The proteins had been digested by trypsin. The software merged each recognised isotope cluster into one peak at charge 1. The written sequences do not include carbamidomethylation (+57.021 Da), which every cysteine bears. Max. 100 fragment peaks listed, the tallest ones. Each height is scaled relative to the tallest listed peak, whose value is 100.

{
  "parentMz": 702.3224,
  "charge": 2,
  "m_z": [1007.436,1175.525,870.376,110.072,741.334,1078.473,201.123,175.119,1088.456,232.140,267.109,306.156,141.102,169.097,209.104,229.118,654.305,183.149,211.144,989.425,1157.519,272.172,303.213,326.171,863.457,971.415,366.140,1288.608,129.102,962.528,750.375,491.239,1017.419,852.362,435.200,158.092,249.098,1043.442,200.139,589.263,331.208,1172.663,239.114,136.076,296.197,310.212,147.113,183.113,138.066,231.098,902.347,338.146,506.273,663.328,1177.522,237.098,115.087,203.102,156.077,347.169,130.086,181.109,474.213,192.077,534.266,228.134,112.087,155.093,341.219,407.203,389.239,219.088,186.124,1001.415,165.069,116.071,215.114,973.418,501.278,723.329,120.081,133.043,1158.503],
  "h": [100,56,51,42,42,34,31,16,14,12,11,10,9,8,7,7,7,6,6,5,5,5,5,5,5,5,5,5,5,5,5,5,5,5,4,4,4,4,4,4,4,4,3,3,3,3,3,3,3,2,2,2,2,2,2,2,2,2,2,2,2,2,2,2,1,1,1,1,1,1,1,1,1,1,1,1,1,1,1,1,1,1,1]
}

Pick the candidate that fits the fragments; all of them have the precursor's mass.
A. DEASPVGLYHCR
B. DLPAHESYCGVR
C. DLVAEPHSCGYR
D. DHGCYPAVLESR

Option B.

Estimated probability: 0.98
Annotation: 1007.44 y8, 1175.53 y10, 870.38 y7, 110.07 imm. H, 741.33 y6, 1078.47 y9, 201.12 a2, 175.12 y1, 267.11 internal HE, 306.16 internal PAH, 141.10 internal PA-CO, 169.10 internal PA, 209.10 internal AH, 229.12 b2, 654.31 y5, 183.15 internal LP-CO, 211.14 internal LP, 989.43 y8-H2O, 1157.52 y10-H2O, 326.17 b3, 1288.61 y11, 491.24 y4, 852.36 y7-H2O, 435.20 internal PAHE, 158.09 y1-NH3, 249.10 internal HE-H2O, 331.21 y3, 239.11 internal HE-CO, 136.08 imm. Y, 338.15 internal AHE, 506.27 a5, 181.11 internal AH-CO, 474.21 y4-NH3, 534.27 b5, 112.09 imm. R-NH3, 723.33 y6-H2O, 133.04 imm. C(cam), 1158.50 y10-NH3